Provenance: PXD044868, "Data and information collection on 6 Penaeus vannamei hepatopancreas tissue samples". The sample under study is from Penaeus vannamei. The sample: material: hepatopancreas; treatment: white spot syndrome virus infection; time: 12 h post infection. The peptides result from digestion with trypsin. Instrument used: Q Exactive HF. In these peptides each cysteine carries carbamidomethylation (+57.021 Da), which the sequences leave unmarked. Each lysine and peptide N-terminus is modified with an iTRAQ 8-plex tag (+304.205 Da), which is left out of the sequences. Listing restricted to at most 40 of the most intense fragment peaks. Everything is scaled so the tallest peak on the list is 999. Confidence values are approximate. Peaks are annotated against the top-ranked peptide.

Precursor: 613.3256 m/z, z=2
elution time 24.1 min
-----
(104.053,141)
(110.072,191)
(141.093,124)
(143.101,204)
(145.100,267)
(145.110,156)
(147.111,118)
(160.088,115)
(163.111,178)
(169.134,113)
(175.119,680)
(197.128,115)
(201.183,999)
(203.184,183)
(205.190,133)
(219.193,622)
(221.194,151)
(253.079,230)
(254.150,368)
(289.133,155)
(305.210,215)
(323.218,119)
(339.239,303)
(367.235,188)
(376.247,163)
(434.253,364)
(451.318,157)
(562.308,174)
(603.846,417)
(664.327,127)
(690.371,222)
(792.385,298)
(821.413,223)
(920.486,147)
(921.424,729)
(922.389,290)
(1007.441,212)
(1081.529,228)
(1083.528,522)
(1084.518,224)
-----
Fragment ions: 175.119 -> y1 +R, 664.327 -> y5, 792.385 -> y6 +Q, 434.253 -> b1 +E, 562.308 -> b2 +Q, 690.371 -> b3 +Q, 821.413 -> b4 +M, 920.486 -> b5 +V, 289.133 -> y2-NH3, 104.053 -> immonium M, 305.210 -> intact tag
Sequences that fit:
1. EQQMVMR [0.90]
Modifications: only the fixed ones
Monoisotopic mass: 1224.6262 Da
Bonds covered: 6 of 6
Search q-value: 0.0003
Precursor neutral mass: 1224.637 Da